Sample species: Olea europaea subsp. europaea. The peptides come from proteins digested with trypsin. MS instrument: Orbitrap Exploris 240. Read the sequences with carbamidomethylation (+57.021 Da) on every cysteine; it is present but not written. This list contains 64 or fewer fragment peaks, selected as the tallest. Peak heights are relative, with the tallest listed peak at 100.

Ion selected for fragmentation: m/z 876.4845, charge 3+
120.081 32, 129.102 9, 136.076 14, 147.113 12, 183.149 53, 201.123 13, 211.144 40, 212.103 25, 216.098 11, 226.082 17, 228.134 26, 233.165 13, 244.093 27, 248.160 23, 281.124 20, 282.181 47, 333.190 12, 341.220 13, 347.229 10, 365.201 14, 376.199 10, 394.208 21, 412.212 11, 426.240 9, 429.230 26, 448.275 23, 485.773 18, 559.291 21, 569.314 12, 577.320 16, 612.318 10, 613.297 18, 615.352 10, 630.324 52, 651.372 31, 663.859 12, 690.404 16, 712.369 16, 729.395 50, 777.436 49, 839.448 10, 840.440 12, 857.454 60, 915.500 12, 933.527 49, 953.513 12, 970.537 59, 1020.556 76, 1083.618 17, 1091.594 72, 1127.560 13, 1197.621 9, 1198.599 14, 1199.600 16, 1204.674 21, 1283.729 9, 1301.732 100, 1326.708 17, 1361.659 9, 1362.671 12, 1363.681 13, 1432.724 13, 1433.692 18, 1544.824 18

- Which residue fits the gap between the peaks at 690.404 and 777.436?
  Delta = 87.032; match: serine (S) (residue mass 87.032).

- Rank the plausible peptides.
  NPSLFAVQLINEPLASGVSLETVTK (prob. 0.98)

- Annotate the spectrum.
  147.113 y1+; 248.160 y2+; 347.229 y3+; 448.275 y4+; 577.320 y5+; 690.404 y6+; 777.436 y7+; 933.527 y9+; 1020.556 y10+; 1091.594 y11+; 1204.674 y12+; 1301.732 y13+; 651.372 y13++; 1544.824 y15+; 212.103 b2+; 559.291 b5+; 630.324 b6+; 729.395 b7+; 857.454 b8+; 970.537 b9+; 1083.618 b10+; 1326.708 b12+; 129.102 y1-H2O+; 1283.729 y13-H2O+; 281.124 b3-H2O+; 394.208 b4-H2O+; 612.318 b6-H2O+; 613.297 b6-NH3+; 712.369 b7-NH3+; 839.448 b8-H2O+; 953.513 b9-NH3+; 183.149 internal-PL-CO; 201.123 internal-SL; 211.144 internal-PL; 216.098 internal-ASG; 226.082 internal-NE-H2O; 228.134 internal-VQ; 244.093 internal-NE; 282.181 internal-PLA; 341.220 internal-VQL; 615.352 internal-PSLFAV; 120.081 immonium F